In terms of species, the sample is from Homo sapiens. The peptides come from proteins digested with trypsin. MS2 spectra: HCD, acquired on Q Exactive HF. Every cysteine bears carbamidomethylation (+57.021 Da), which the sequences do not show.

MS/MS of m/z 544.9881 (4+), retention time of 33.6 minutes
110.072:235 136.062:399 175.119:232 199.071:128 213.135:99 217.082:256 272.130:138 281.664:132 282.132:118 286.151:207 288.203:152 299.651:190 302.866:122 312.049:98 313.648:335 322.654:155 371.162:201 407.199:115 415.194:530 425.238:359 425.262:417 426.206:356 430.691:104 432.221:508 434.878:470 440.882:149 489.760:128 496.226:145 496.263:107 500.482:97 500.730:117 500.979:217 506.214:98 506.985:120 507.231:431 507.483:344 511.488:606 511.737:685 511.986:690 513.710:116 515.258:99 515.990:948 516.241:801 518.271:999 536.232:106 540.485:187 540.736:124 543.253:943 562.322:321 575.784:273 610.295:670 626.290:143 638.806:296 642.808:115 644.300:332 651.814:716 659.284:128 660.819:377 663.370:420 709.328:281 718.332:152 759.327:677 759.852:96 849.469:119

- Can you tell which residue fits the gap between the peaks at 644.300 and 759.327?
  Between the peaks lies a gap of 115.027, matching aspartate (D), for which the residue mass is 115.027.

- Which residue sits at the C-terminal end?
  Arginine, symbol R.

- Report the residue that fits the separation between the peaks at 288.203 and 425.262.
  The residue matching the gap of 137.059 is histidine (H), residue mass 137.059.

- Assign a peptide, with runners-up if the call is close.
  REEQTDTS(ph)DGESVTHHIR, probability 99%

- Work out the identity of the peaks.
  518.271,y9^2
543.253,b4
759.327,b6
610.295,y11-H3PO4^2
415.194,b3
663.370,y5
425.262,y3
660.819,y12-H3PO4^2
425.238,y7^2
313.648,b5-H2O^2
644.300,b5
562.322,y4
575.784,y10^2
217.082,int TD
110.072,Imm-H
175.119,y1
286.151,b2
371.162,b6-H2O^2
540.485,prec-H2O^4
322.654,b5^2
718.332,y13-H3PO4^2
288.203,y2
626.290,b5-H2O
272.130,b4^2
281.664,y4^2
659.284,y11^2
489.760,y8^2
199.071,int TD-H2O
540.736,prec-NH3^4
849.469,y7
430.691,b7^2
213.135,y3^2
515.258,a4

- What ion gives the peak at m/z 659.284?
  m/z 659.284 is assigned as y11^2, that is, the last 11 residues (SDGESVTHHIR), charge 2+.

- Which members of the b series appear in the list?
  b2, b3, b4, b5, b6 and b7.